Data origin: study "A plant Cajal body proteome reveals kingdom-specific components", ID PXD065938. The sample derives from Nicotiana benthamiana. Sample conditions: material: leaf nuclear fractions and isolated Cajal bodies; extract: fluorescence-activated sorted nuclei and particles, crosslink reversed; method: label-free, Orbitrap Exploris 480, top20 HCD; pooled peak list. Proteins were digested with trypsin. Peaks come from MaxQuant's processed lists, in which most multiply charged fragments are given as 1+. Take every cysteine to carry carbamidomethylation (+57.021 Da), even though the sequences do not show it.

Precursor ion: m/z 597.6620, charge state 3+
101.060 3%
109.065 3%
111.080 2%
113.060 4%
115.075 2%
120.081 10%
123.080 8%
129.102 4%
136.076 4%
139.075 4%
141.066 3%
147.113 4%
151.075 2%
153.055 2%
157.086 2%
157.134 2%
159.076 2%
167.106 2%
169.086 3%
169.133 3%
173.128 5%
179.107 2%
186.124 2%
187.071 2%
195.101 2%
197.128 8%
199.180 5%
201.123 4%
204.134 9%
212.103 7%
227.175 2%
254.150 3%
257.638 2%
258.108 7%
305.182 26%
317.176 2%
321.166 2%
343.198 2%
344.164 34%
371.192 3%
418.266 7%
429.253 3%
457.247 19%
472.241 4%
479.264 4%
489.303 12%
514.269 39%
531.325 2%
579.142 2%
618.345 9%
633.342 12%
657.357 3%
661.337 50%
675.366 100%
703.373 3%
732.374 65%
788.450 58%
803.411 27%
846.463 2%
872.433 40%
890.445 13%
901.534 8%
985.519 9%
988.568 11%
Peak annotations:
147.11: y1
204.13: y2
305.18: y3
418.27: y4
489.30: y5
618.35: y6
675.37: y7
788.45: y8
901.53: y9
988.57: y10
197.13: b2
344.16: b3
457.25: b4
514.27: b5
661.34: b6
732.37: b7
803.41: b8
890.45: b9
129.10: y1-H2O
186.12: y2-H2O
201.12: y4-NH3²⁺
657.36: y7-H2O
872.43: b9-H2O
985.52: b10-H2O
169.13: a2
429.25: a4
633.34: a6
141.07: AS-H2O internal
159.08: AS internal
187.07: GE internal
199.18: LL-CO internal
227.18: LL internal
258.11: GEA internal
343.20: AASL internal
371.19: LGEA internal
120.08: immonium F
Peptide: [Delta:H(2)C(2)]-VAM[Oxidation]IGFAASLLGEAITGK (0.90)
PTMs: an acetaldehyde adduct on the N-terminus and oxidation on M3; Calculated monoisotopic mass: 1789.9648 Da; Precursor mass error: -0.4 ppm; Share of listed intensity explained: 88%; Bonds covered: 16 of 17; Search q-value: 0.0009; Neutral mass: 1789.964 Da